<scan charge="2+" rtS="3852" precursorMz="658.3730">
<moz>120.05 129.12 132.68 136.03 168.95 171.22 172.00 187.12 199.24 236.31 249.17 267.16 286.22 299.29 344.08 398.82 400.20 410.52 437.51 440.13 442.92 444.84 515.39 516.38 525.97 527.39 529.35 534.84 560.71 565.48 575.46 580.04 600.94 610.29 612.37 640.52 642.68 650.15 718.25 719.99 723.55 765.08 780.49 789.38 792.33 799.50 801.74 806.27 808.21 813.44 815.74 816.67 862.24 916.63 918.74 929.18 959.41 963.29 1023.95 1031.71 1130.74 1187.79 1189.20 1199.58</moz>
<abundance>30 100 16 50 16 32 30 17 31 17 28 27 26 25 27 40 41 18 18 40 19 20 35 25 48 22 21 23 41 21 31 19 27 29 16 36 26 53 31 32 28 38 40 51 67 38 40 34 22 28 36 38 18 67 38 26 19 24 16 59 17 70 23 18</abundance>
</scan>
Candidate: KGVLEFLEQRP
Confidence: 99%
Mods: none
Elemental formula: C60H98N16O17
Explained intensity: 24%
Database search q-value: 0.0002
Precursor neutral mass: 1314.731 Da
Order not fixed by the main ion series: Q9-R10
Labelled peaks:
  400.20 y3
  529.35 y4
  642.68 y5
  789.38 y6
  918.74 y7
  1031.71 y8
  1130.74 y9
  1187.79 y10
  527.39 b5
  916.63 b8
  600.94 b10++
  267.16 b3-H2O
  120.05 imm(F)

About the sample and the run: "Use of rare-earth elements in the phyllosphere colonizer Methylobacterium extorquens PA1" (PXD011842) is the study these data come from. The analysed material came from Methylorubrum extorquens PA1. Experimental condition: strain: PA1; material: bacterial cells. Digestion of the proteins employed trypsin. Instrument and fragmentation method: Orbitrap Fusion, HCD. Low-resolution MS/MS; allow 0.5 m/z on fragment masses.